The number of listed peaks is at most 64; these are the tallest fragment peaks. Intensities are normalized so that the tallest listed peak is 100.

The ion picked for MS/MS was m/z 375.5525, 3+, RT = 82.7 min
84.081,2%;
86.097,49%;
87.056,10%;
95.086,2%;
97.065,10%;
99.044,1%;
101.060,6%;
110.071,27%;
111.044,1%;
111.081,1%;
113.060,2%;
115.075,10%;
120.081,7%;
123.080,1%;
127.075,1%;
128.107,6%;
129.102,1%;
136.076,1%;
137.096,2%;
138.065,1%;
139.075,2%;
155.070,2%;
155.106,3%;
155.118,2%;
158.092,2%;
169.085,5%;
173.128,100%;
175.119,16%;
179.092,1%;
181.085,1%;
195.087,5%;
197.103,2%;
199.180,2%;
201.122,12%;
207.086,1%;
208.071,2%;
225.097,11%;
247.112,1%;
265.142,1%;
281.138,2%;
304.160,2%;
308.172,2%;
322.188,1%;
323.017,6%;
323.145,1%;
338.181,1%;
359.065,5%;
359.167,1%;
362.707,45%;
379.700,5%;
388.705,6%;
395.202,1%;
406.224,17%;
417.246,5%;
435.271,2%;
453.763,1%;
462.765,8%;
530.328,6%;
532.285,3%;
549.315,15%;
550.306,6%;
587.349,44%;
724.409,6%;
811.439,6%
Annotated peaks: imm. L/I (86.097), imm. H (110.071), y1-NH3 (158.092), a2 (173.128), y1 (175.119), int HG (195.087), int SH-CO (197.103), b2 (201.122), int SH-H2O (207.086), int SH (225.097), y2 (304.160), int HGL (308.172), int LSH (338.181), y6^2 (362.707), int LSHG (395.202), y7^2 (406.224), y3 (417.246), y8-H2O^2 (453.763), y8^2 (462.765), y4 (530.328), y5 (587.349), y6 (724.409), y7 (811.439)
Candidate peptides:
- SLLSHGLLER, firm
PTMs: none
Monoisotopic mass: 1123.6350 Da
Mass error: +0.6 ppm
Bond coverage: 8 of 9
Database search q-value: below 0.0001
Neutral mass: 1123.636 Da
Order not fixed by the main ion series: S1-L2

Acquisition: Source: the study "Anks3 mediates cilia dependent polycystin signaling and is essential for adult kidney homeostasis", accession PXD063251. Source species: Mus musculus. Conditions of this sample: strain: Pkd1 flox/flox; Pax8rtTA; TetOCre; material: primary kidney cell culture; extract: anti-Anks3 immunoprecipitate, 75 kDa gel band. The enzyme used for digestion was trypsin. Run on Q Exactive Plus.